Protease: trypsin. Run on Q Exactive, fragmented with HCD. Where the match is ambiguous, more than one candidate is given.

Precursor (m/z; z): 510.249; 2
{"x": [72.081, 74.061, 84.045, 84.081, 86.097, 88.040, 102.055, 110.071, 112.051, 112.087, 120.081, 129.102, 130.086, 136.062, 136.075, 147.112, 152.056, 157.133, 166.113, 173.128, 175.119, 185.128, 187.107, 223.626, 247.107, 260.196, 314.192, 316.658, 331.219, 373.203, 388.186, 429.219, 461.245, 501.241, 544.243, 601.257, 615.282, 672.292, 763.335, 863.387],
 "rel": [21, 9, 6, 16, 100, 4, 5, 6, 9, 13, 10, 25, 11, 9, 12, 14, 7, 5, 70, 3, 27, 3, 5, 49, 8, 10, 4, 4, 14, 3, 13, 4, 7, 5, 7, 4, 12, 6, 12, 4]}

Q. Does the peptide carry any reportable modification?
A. Yes. Modification list: cyclisation to pyroglutamate on the N-terminus.

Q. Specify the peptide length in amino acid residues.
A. Residues: 8.

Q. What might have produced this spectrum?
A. (-17.03)-QYLADDRR (prob. 99%)

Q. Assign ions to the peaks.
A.
immonium L/I	86.097
y1	175.119
y2	331.219
b3	388.186
immonium R-NH3	112.087
y5-NH3	615.282
immonium Y	136.075
a2	247.107
y4-NH3	544.243
a1	84.045
p-H2O^2	501.241
y2-NH3	314.192
immonium D	88.040
y5^2	316.658
y3-NH3	429.219
y6^2	373.203

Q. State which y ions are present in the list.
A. y1, y2, y5 and y6.

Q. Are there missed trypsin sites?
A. The enzyme failed to cut after R7, giving a count of 1.